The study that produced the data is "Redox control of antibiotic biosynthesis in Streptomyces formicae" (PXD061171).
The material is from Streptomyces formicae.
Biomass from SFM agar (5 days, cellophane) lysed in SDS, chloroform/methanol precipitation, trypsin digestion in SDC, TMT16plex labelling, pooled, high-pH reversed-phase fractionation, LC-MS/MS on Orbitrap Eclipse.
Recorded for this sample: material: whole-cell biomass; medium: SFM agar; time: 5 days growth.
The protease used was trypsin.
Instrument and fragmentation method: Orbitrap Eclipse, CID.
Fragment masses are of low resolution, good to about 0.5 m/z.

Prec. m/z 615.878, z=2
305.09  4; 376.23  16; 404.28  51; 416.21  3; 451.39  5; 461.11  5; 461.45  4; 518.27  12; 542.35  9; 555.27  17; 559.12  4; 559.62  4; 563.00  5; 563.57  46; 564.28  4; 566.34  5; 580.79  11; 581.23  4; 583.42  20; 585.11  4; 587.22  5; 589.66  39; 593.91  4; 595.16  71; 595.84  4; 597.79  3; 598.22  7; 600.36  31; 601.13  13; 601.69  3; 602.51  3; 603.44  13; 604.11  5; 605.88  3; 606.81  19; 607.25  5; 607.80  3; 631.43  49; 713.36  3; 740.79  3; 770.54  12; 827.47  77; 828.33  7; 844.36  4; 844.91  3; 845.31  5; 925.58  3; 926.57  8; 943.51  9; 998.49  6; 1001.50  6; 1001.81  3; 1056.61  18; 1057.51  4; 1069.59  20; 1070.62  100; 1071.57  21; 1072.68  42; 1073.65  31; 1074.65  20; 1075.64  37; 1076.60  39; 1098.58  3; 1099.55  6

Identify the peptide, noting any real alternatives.
[+304.2071]-VGGIPSQLR (prob. 99%)

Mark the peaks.
y8 at 827.47, b1 at 404.28, b4 at 631.43, y5 at 600.36, y5-NH3 at 583.42, parent-H2O 2+ at 606.81, b8 at 1056.61, a1 at 376.23, a4 at 603.44, y7 at 770.54, b3 at 518.27, b7 at 943.51, b7-NH3 at 926.57, y8 isotope at 828.33, b2 at 461.45, b8 isotope at 1057.51, b7-H2O at 925.58, y6 at 713.36, y3 at 416.21